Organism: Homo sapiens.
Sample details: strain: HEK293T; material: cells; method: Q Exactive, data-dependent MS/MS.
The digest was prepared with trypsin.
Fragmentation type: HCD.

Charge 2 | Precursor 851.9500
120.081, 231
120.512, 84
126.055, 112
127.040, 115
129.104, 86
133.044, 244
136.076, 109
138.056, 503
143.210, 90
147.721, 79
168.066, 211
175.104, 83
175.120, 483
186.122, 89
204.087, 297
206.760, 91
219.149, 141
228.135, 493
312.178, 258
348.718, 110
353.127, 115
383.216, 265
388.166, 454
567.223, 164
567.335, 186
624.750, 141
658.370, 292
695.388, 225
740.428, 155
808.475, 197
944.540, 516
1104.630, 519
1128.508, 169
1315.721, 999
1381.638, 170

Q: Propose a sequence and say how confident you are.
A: LNC[Carbamidomethyl]PGGPAQLQALAHR 99%

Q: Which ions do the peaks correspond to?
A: 175.120 -> y1 +R, 312.178 -> y2 +H, 383.216 -> y3 +A, 567.335 -> y5 +AL, 695.388 -> y6 +Q, 808.475 -> y7 +L, 1104.630 -> y10 +PAQ, 1315.721 -> y13 +PGG, 658.370 -> y13²⁺, 228.135 -> b2 +LN, 388.166 -> b3 +C[Carbamidomethyl], 133.044 -> C(cam) immonium